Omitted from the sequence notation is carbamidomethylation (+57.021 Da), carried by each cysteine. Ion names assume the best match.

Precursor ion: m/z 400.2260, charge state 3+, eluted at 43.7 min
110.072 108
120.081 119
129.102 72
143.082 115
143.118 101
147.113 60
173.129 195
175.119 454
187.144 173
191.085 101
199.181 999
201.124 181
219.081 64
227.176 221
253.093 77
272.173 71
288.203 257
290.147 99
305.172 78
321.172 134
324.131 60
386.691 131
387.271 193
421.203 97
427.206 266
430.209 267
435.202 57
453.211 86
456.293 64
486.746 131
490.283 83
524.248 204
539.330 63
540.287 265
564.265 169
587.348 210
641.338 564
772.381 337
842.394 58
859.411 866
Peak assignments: 175.119 is y1 +R, 290.147 is y2 +D, 427.206 is y3 +H, 540.287 is y4 +L, 641.338 is y5 +T, 321.172 is y5(2+), 772.381 is y6 +M, 386.691 is y6(2+), 859.411 is y7 +S, 430.209 is y7(2+), 486.746 is y8(2+) +I, 227.176 is b2 +LI, 421.203 is y7-H2O(2+), 199.181 is a2, 173.129 is internal IS-CO, 191.085 is internal SM-CO, 201.124 is internal IS, 219.081 is internal SM, 253.093 is internal HD, 110.072 is Imm-H
Candidates:
- LIISMTLHDR (99%)
Molecular formula: C52H91N15O15S; Calculated monoisotopic mass: 1197.6540 Da; Bonds covered: 8 of 9; Observed mass: 1197.656 Da

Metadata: The biological material was derived from Homo sapiens. Proteins were cut into peptides with trypsin. These are HCD spectra.